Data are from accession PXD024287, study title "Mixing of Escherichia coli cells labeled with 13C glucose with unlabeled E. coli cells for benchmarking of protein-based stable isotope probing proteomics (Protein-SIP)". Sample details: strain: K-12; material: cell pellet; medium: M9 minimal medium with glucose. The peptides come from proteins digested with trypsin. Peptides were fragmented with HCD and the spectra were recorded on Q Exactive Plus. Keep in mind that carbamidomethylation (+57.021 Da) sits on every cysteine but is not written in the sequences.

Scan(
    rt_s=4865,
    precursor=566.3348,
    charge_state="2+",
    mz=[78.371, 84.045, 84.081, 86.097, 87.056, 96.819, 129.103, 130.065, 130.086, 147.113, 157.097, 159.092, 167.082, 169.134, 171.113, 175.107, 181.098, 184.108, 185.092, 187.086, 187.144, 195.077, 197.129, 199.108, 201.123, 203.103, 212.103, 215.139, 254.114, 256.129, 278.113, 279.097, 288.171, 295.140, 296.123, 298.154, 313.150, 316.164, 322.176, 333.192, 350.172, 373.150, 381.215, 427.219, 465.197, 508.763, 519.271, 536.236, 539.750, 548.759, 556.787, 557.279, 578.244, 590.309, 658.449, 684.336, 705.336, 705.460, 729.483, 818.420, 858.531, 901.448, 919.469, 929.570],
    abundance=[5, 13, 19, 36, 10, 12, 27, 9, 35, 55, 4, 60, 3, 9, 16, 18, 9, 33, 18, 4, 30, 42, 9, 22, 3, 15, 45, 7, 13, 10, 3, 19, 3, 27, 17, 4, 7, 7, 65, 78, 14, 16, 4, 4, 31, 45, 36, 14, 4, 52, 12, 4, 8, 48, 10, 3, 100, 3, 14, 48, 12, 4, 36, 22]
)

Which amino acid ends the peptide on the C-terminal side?
K, lysine.

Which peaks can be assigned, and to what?
| m/z | ion |
|---|---|
| 147.113 | y1+ +K |
| 658.449 | y6+ |
| 729.483 | y7+ +A |
| 858.531 | y8+ +E |
| 929.570 | y9+ +A |
| 203.103 | b2+ +TT |
| 129.103 | y1-H2O+ |
| 130.086 | y1-NH3+ |
| 185.092 | b2-H2O+ |
| 256.129 | b3-H2O+ |
| 175.107 | a2+ |
| 84.045 | imm E-H2O |
| 84.081 | imm K-NH3 |
| 86.097 | imm L/I |

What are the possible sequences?
TTAEAVLSLVK - 99%
Another precursor seems to contribute: NPTIDAWWK (2+, m/z 565.79): b2+ 212.103, b3+ 313.150, y2+ 333.192, y3+ 519.271, y4+ 590.309, y5+ 705.336, y6+ 818.420, y7+ 919.469